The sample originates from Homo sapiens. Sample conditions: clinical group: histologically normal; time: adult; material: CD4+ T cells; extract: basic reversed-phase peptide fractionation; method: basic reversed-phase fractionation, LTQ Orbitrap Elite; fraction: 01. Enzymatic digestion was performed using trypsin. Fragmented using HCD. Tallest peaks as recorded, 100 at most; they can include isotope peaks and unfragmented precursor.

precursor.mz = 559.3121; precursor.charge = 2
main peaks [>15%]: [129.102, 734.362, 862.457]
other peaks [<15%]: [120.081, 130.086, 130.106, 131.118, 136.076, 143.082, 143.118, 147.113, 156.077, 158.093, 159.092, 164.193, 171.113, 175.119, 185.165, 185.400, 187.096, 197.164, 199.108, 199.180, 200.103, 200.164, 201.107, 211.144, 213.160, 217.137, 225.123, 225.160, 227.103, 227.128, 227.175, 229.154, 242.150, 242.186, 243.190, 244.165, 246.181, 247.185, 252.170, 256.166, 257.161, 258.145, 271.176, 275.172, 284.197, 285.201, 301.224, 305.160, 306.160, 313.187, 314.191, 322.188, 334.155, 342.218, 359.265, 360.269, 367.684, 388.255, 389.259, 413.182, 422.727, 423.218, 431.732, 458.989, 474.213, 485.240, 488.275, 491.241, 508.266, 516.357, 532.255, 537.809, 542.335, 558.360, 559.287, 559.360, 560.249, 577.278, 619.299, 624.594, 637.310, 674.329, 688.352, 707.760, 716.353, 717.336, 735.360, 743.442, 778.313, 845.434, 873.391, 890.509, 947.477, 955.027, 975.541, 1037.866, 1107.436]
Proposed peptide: (carb)-VLKPEWFR
Probability: 0.99
Not ruled out: none in contention
Modifications: carbamylation on the N-terminus; Share of listed intensity explained: 61%; Cleavages seen: 7 of 7; Protein match: 7SK snRNA methylphosphate capping enzyme (MEPCE, Q7L2J0); Organism: Homo sapiens; Neutral mass: 1116.610 Da
Fragment annotation: 734.362 y5 | 862.457 y6 | 242.186 int LK | 508.266 y3 | 143.082 b1 | 975.541 y7 | 175.119 y1 | 413.182 int PEW | 431.732 y6^2 | 717.336 y5-17 | 637.310 y4 | 227.103 int PE | 367.684 y5^2 | 735.360 y5+i | 423.218 y6-17^2 | 491.241 y3-17 | 159.092 immonium W | 322.188 y2 | 845.434 y6-17 | 120.081 immonium F | 560.249 int PEWF | 305.160 y2-17 | 716.353 y5-18 | 199.108 int PE-28 | 306.160 int WF-28 | 256.166 b2 | 243.190 int LK+i | 422.727 y6-18^2 | 619.299 y4-18 | 488.275 y7^2 | 334.155 int WF | 158.093 y1-17